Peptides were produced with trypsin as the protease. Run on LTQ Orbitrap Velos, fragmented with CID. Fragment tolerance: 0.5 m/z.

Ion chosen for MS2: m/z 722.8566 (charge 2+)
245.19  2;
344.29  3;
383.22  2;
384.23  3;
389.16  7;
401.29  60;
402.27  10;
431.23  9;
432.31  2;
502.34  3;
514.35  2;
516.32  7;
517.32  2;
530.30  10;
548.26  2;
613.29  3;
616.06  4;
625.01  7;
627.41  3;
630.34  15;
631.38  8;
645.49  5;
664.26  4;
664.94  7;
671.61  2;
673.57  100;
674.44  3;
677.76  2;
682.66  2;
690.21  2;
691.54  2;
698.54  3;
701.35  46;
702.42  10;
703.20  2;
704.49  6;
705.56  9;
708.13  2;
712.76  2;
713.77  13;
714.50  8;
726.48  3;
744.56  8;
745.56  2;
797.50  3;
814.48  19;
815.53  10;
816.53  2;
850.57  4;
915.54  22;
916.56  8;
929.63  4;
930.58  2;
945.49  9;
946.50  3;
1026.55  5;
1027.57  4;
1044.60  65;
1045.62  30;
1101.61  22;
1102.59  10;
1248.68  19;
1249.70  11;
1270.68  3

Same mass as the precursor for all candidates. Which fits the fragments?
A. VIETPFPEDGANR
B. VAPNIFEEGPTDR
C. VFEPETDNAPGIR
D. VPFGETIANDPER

D
Matched b and y ions: 2 for A, 4 for B, 4 for C and 17 for D.

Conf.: 99%
Peak assignments:
516.32 y4
630.34 y5
701.35 y6
814.48 y7
915.54 y8
1044.60 y9
1101.61 y10
1248.68 y11
625.01 y11++
673.57 y12++
344.29 b3
530.30 b5
744.56 b7
815.53 b8
929.63 b9
1270.68 b12
726.48 b7-H2O
502.34 a5
401.29 y3 or b4
713.77 precursor-H2O++
517.32 y4 M+1
702.42 y6 M+1
745.56 b7 M+1
816.53 b8 M+1
916.56 y8 M+1
930.58 b9 M+1
1045.62 y9 M+1
1102.59 y10 M+1
1249.70 y11 M+1